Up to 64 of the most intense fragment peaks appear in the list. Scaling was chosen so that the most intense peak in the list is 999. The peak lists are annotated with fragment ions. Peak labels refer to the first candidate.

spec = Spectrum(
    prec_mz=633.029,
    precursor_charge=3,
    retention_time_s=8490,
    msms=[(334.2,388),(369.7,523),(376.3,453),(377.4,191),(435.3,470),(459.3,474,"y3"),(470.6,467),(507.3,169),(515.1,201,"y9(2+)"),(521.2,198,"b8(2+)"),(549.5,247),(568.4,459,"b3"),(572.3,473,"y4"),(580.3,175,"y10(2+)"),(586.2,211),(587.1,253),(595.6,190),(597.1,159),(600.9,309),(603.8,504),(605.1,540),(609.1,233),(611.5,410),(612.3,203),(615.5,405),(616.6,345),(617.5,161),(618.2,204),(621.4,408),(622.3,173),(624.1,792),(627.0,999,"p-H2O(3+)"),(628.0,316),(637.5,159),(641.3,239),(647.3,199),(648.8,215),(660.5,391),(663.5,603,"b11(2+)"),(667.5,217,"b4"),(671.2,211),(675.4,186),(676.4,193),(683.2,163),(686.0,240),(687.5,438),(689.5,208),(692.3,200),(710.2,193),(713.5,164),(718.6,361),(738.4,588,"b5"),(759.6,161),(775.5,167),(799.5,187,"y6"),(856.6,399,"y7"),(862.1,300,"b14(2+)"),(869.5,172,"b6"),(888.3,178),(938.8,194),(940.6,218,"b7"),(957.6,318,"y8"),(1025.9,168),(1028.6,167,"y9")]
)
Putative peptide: (tmt)-LPQVAMATGQVLFHR
How sure: near certain, 99%
Protein: Cyclin-L1 (CCNL1, Q9UK58)
Protein positions: 99-113
Taxon: Homo sapiens
Observed mass: 1896.065 Da
Residues the ladder does not order: L1-Q3, Q10-V11, F13-H14

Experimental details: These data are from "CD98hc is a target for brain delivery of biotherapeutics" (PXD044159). Organism: Homo sapiens. Peptides were produced with trypsin as the protease. Note that the data were acquired on Orbitrap Fusion with CID fragmentation. Fragment m/z values are accurate only to about 0.5.